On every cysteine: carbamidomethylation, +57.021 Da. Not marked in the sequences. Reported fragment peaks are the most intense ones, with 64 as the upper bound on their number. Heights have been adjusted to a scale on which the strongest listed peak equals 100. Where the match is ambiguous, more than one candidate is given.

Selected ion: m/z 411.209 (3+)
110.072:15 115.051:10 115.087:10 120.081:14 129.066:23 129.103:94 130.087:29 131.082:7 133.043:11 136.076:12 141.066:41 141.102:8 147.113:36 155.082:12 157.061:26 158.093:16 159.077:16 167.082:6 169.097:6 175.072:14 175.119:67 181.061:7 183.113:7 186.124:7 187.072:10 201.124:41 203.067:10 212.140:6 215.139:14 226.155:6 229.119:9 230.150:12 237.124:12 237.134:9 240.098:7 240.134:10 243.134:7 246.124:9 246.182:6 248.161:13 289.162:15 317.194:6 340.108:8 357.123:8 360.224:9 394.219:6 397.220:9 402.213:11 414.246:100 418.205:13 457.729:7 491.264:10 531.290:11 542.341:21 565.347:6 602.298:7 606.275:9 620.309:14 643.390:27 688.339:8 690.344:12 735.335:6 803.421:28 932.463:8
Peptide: ADLECTKPAAR 99%
Mods: only the fixed ones
Calculated mass: 1230.6027 Da
Cleavages seen: 8 of 10
From protein: Complement C3 (C3, P01027)
Protein positions: 657-667
Protein's organism: Mus musculus
Neutral mass: 1230.605 Da
Residues whose order the peaks leave open: A1-D2
Peaks accounted for:
- imm. C(cam), 133.04
- y1-NH3, 158.09
- a2, 159.08
- y1, 175.12
- b2, 187.07
- PAA internal, 240.13
- y3, 317.19
- y4-NH3, 397.22
- y7^2+, 402.21
- y4, 414.25
- y8-H2O^2+, 457.73
- y5, 542.34
- y6, 643.39
- y7, 803.42
- y8, 932.46

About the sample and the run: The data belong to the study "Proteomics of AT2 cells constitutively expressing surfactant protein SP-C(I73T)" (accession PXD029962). Sampled organism(s): Mus musculus. Experimental condition: strain: C57BL/6J; material: isolated lung alveolar type 2 cells; genotype: Sftpc I73T knock-in (I73T/CreERT). Digested with trypsin. The mass spectrometer used was Q Exactive HF, with HCD as the fragmentation method.